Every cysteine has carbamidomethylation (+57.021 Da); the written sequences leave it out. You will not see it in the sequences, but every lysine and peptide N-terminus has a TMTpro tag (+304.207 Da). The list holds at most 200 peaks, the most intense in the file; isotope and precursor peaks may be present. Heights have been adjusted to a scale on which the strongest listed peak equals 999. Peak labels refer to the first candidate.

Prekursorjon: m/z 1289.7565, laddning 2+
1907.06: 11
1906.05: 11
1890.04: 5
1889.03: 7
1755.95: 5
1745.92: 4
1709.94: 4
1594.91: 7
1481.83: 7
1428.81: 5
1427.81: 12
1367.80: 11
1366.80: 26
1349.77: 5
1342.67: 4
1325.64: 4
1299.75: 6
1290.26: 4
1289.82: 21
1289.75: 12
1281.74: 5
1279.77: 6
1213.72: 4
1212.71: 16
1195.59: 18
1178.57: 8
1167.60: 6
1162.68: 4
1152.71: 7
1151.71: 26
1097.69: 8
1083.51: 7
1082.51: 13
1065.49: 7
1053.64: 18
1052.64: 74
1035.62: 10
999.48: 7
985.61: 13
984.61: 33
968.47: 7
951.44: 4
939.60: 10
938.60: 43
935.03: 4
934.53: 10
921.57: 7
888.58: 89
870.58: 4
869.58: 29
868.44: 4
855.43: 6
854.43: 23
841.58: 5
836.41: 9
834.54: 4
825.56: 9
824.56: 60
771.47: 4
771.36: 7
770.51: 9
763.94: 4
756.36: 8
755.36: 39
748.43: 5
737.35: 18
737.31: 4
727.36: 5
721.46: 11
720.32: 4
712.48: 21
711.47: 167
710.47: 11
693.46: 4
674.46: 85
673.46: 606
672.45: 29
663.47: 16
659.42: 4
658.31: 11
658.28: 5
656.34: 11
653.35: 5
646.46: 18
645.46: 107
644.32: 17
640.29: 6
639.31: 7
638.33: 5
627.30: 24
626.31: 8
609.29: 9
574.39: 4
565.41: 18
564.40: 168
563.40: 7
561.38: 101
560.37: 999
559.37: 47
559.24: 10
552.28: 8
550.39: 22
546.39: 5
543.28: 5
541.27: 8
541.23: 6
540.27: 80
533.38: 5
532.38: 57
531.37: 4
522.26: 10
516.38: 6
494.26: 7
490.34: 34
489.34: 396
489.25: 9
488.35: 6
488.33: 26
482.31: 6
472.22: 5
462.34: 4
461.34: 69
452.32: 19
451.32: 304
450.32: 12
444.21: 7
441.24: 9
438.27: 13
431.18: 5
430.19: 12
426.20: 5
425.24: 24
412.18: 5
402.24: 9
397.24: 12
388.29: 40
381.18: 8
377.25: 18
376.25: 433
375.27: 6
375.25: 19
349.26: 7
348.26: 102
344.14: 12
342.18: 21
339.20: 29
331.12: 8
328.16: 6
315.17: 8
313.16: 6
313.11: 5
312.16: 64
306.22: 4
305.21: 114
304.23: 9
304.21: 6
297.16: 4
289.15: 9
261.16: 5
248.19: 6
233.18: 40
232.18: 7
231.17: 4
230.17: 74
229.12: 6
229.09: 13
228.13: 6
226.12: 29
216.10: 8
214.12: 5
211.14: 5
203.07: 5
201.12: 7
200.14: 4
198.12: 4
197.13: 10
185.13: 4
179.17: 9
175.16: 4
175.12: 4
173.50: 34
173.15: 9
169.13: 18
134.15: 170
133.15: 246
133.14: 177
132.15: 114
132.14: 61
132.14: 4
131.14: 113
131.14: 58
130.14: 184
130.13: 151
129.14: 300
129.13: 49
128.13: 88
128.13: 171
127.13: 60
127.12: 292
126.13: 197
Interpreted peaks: {"451.32": "y(1)", "564.40": "y(2)", "711.47": "y(3)", "824.56": "y(4)", "938.60": "y(5)", "1052.64": "y(6)", "1151.71": "y(7)", "1279.77": "y(8)", "1366.80": "y(9)", "1481.83": "y(10)", "1594.91": "y(11)", "1709.94": "y(12)", "1906.05": "y(14)", "376.25": "b(1)", "489.34": "b(2)", "560.37": "b(3)", "673.46": "b(4)", "770.51": "b(5)", "869.58": "b(6)", "984.61": "b(7)", "1097.69": "b(8)", "1212.71": "b(9)", "1299.75": "b(10)", "1427.81": "b(11)", "546.39": "y(2)-H2O", "693.46": "y(3)-H2O", "921.57": "y(5)-NH3", "1035.62": "y(6)-NH3", "1349.77": "y(9)-NH3", "1889.03": "y(14)-NH3", "1281.74": "b(10)-H2O", "348.26": "a(1)", "461.34": "a(2)", "532.38": "a(3)", "645.46": "a(4)", "841.58": "a(6)", "1289.75": "precursor++", "169.13": "internal PV-CO", "185.13": "internal IA", "197.13": "internal PV", "200.14": "internal QV-CO", "201.12": "internal DL-CO", "203.07": "internal DS", "211.14": "internal IP", "214.12": "internal VN", "216.10": "internal SQ", "228.13": "internal QV", "229.09": "internal NN", "229.12": "internal DL", "261.16": "internal LF", "297.16": "internal SQV-H2O", "312.16": "internal PVD", "313.11": "internal DSQ-H2O", "315.17": "internal SQV", "328.16": "internal VNN", "331.12": "internal DSQ", "342.18": "internal QVN", "344.14": "internal DLD", "425.24": "internal IPVD", "430.19": "internal DSQV", "431.18": "internal DLDS", "441.24": "internal VNNL", "444.21": "internal LDSQ", "489.25": "internal NNLF", "540.27": "internal PVDLD", "627.30": "internal PVDLDS", "305.21": "intact tag", "126.13": "reporter ion", "127.12": "reporter ion", "127.13": "reporter ion", "128.13": "reporter ion", "128.13": "reporter ion", "129.13": "reporter ion", "129.14": "reporter ion", "130.13": "reporter ion", "130.14": "reporter ion", "131.14": "reporter ion", "131.14": "reporter ion", "132.14": "reporter ion", "132.14": "reporter ion", "132.15": "reporter ion", "133.14": "reporter ion", "133.15": "reporter ion", "134.15": "reporter ion", "306.22": "intact tag iso1", "313.16": "internal PVD iso1", "349.26": "a(1) iso1", "377.25": "b(1) iso1", "452.32": "y(1) iso1", "462.34": "a(2) iso1", "490.34": "b(2) iso1", "533.38": "a(3) iso1", "541.27": "internal PVDLD iso1", "561.38": "b(3) iso1", "565.41": "y(2) iso1", "646.46": "a(4) iso1", "674.46": "b(4) iso1", "712.48": "y(3) iso1", "825.56": "y(4) iso1", "870.58": "b(6) iso1", "939.60": "y(5) iso1", "985.61": "b(7) iso1", "1053.64": "y(6) iso1", "1152.71": "y(7) iso1", "1213.72": "b(9) iso1", "1290.26": "precursor++ iso1", "1367.80": "y(9) iso1", "1428.81": "b(11) iso1", "1890.04": "y(14)-NH3 iso1", "1907.06": "y(14) iso1"}
Peptide candidates: {"AIAIPVDLDSQVNNLFLK": 0.99}
Mass error: -1.7 ppm | Share of listed intensity explained: 87% | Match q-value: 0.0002 | Protein match: Inositol 1,4,5-trisphosphate-gated calcium channel ITPR1 (Itpr1, P29994) | Location: 1548-1565 | Precursor neutral mass: 2577.498 Da

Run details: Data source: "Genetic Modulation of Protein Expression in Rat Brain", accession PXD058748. Species: Rattus norvegicus. Experimental condition: material: whole brain. Digestion: trypsin. Fragmentation was carried out by HCD, with Orbitrap Fusion as the instrument.